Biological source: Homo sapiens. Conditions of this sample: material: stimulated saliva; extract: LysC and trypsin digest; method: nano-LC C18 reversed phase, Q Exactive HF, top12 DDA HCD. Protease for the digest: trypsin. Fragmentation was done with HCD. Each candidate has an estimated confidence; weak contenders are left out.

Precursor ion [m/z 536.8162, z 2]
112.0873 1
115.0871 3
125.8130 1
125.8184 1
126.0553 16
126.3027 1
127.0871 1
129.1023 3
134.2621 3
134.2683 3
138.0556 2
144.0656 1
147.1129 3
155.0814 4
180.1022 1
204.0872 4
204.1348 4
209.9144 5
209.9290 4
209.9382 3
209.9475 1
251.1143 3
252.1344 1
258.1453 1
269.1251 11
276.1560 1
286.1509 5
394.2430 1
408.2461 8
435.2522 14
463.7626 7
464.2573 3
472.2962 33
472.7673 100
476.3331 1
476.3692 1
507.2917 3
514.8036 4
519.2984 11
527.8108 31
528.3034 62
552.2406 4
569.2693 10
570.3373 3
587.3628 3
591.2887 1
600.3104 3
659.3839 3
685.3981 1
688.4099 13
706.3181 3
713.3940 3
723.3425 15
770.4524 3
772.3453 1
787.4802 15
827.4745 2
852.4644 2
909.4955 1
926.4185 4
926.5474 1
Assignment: ERVTNLRGK
Probability: 99%
Other possibilities: none found
Modifications: none; Precursor error: +2.8 ppm; From protein: Periplakin (PPL, O60437); Position in protein: 112-120; Organism: Homo sapiens
Fragment ions:
147.1129: y1
204.1348: y2
587.3628: y5
688.4099: y6
787.4802: y7
394.2430: y7 2+
472.2962: y8 2+
286.1509: b2
600.3104: b5
713.3940: b6
435.2522: b7 2+
463.7626: b8 2+
129.1023: y1-H2O
570.3373: y5-NH3
770.4524: y7-NH3
926.5474: y8-NH3
269.1251: b2-NH3
852.4644: b7-NH3
909.4955: b8-NH3
685.3981: a6
527.8108: prec-H2O 2+
528.3034: prec-NH3 2+
112.0873: immonium R-NH3